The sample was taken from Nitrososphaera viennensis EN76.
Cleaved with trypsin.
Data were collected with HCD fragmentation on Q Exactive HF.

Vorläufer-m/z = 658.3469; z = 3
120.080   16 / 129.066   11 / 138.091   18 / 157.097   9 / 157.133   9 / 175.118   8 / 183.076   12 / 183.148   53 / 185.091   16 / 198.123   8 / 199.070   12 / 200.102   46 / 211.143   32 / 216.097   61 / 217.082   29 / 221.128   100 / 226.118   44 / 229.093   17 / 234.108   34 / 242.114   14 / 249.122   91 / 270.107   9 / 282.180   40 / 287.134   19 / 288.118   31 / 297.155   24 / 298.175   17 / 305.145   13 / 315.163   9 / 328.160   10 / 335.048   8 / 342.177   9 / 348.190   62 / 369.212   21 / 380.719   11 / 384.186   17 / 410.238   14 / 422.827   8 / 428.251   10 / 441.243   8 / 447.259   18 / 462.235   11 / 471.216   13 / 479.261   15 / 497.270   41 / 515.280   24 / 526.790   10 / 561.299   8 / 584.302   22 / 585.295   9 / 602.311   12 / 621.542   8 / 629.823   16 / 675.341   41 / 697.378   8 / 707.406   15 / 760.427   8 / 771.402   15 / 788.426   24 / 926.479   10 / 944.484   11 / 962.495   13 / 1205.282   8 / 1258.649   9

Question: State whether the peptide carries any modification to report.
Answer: No modification to report.

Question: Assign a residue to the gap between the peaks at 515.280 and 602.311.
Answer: The observed gap, 87.031, agrees with the residue mass of serine (S), 87.032.

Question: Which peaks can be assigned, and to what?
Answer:
120.08 Imm-F
157.10 internal-SP-CO
183.15 internal-PI-CO
185.09 internal-SP
198.12 internal-PQ-CO
200.10 internal-QA
211.14 internal-PI
216.10 y2-H2O
217.08 y2-NH3
221.13 a2
226.12 internal-PQ
229.09 internal-NN
234.11 y2
249.12 b2
282.18 internal-PIA
287.13 y3-H2O
288.12 y3-NH3
297.16 internal-PQA
298.18 internal-LSP
305.15 y3
315.16 internal-NIS
328.16 internal-VNN
342.18 internal-NNI
348.19 b3
369.21 internal-ALSP
384.19 internal-SPQA
410.24 internal-PQAL
441.24 internal-VNNI
447.26 b4
497.27 y5-H2O
515.28 y5
561.30 b5
584.30 y6-H2O
602.31 y6
675.34 b6
697.38 y7-H2O
760.43 a7
771.40 b7-NH3
788.43 b7
944.48 b9-H2O
962.50 b9

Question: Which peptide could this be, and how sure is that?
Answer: TFVVNNISSPQALSPIAQS (confident, 99%)

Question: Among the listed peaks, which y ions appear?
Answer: y2, y3, y5 and y6.

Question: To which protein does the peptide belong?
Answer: Uncharacterized protein (NVIE_016740, A0A060HS03), residues 1179 to 1197.